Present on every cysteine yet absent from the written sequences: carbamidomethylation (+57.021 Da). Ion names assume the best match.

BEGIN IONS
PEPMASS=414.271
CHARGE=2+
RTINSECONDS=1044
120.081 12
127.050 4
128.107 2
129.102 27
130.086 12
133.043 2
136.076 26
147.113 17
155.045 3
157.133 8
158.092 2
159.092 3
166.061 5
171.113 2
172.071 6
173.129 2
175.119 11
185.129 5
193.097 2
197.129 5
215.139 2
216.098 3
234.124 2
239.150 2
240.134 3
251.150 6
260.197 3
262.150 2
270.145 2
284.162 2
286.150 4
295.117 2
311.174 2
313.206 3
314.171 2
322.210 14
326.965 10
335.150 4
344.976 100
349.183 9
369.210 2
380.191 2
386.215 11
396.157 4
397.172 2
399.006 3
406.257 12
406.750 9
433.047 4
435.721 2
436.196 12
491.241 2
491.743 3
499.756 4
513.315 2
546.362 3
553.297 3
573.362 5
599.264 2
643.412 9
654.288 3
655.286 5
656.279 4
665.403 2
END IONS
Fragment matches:
147.113: y1+ +K
546.362: y5+
643.412: y6+ +P
322.210: y6++
185.129: b2+ +LA
129.102: y1-H2O+
130.086: y1-NH3+
313.206: y6-H2O++
157.133: a2+
Proposed sequence: LAPTAVKK
Estimated confidence: speculative, 35%
Observed mass: 826.527 Da

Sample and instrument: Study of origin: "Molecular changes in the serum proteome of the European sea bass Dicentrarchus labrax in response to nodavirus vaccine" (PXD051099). Derived from Dicentrarchus labrax. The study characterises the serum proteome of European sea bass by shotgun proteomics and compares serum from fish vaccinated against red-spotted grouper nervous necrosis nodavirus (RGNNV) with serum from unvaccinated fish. Sample details: material: blood serum. Proteolysis was carried out with trypsin. Spectra were acquired on Orbitrap Exploris 480.